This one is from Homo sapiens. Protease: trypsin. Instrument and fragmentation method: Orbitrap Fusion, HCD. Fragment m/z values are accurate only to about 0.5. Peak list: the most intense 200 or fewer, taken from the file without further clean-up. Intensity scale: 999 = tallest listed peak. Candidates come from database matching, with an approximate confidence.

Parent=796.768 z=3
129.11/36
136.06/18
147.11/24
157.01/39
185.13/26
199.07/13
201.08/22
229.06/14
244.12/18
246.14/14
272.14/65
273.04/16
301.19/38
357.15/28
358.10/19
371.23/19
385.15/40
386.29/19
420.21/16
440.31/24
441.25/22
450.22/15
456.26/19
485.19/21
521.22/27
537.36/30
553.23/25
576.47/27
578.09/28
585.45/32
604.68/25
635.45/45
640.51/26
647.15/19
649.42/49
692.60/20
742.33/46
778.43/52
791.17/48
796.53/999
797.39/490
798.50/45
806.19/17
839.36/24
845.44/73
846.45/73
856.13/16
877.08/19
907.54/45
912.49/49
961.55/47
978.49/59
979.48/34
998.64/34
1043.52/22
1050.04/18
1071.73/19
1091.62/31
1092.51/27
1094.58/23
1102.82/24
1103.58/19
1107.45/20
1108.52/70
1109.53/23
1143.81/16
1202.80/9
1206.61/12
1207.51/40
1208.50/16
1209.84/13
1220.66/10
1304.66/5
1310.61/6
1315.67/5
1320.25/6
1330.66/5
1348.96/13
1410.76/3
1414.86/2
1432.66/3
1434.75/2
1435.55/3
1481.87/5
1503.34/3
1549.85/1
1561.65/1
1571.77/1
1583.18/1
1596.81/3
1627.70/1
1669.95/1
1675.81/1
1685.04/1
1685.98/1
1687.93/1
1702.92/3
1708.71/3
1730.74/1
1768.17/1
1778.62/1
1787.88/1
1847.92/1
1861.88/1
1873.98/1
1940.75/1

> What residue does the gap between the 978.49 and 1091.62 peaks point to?
The distance between the peaks is 113.13, which fits the residue mass of leucine or isoleucine (L/I), 113.08.

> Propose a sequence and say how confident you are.
1. ALSQNRELKEQLAELQSGFVK - 0.99

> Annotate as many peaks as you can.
[(129.11, "y1-H2O"), (147.11, "y1"), (157.01, "a2"), (185.13, "b2"), (229.06, "y2-NH3"), (244.12, "a3"), (246.14, "y2"), (272.14, "b3"), (450.22, "y4"), (537.36, "y5"), (576.47, "b10-H2O++"), (585.45, "b10++"), (640.51, "b11-H2O++"), (647.15, "b17+++"), (649.42, "b11++"), (778.43, "y7"), (806.19, "b14++"), (907.54, "y8"), (912.49, "b8"), (978.49, "y9"), (979.48, "y9 isotope"), (998.64, "b18++"), (1050.04, "y18-H2O++"), (1091.62, "y10"), (1102.82, "y19++"), (1330.66, "y12-H2O"), (1410.76, "b12"), (1481.87, "b13")]

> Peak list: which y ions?
y1, y2, y4, y5, y7, y8, y9, y10 and y19.

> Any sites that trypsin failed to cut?
2; cleavage was missed after R6 and K9.